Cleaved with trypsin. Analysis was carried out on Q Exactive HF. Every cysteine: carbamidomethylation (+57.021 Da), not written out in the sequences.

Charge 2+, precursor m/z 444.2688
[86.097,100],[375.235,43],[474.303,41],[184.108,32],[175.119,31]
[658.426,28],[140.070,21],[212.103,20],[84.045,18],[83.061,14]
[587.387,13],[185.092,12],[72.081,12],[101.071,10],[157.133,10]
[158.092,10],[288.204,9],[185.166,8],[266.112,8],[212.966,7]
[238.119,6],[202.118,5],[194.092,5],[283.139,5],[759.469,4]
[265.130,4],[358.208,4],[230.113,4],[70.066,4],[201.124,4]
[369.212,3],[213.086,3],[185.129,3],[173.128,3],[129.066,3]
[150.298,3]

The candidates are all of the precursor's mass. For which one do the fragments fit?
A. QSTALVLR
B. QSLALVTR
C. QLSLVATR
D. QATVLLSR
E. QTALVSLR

Select E (QTALVSLR). b and y ions that find a matching peak: 3 for A, 3 for B, 2 for C, 4 for D and 8 for E.

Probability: 0.99
Assignments:
* 72.081 = immonium V
* 84.045 = immonium Q-NH3
* 86.097 = immonium L/I
* 101.071 = a1
* 157.133 = internal AL-CO
* 158.092 = y1-NH3
* 173.128 = internal SL-CO
* 175.119 = y1
* 185.129 = internal AL
* 201.124 = internal SL
* 202.118 = a2
* 212.103 = b2-H2O
* 213.086 = b2-NH3
* 230.113 = b2
* 283.139 = b3-H2O
* 288.204 = y2
* 358.208 = y3-NH3
* 375.235 = y3
* 474.303 = y4
* 587.387 = y5
* 658.426 = y6
* 759.469 = y7